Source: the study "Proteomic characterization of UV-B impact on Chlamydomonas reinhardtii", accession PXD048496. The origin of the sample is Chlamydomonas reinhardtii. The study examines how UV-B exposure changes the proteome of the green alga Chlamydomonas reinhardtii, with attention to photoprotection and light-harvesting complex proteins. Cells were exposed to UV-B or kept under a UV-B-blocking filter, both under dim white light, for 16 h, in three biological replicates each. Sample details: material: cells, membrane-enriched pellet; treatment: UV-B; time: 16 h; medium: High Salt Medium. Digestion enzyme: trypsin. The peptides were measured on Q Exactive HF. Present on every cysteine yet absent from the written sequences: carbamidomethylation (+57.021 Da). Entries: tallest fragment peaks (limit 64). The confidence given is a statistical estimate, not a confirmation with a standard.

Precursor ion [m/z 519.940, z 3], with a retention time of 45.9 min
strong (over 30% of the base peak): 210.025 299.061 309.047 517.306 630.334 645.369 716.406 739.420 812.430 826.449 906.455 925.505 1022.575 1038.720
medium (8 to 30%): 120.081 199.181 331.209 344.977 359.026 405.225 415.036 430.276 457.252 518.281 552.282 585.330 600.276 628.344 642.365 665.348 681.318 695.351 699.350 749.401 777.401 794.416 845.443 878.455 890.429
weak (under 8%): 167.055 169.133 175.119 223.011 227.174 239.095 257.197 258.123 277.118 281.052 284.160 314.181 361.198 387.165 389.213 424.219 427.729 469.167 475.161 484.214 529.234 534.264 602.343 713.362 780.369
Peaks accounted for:
  175.12 y1
  258.12 b2
  314.18 y3-NH3
  331.21 y3
  387.17 b3
  430.28 y4
  517.31 y5
  529.23 b5
  600.28 b6
  628.34 y6-NH3
  645.37 y6
  695.35 b7-H2O
  713.36 b7
  716.41 y7
  845.44 y8
Sequence: AWEAAALEAQSVGVR
How sure: 99%
Modifications: none
Molecular formula: C68H108N20O22
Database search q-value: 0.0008
Protein's organism: Chlamydomonas reinhardtii
Order not shown by the fragments: A1-W2, G13-V14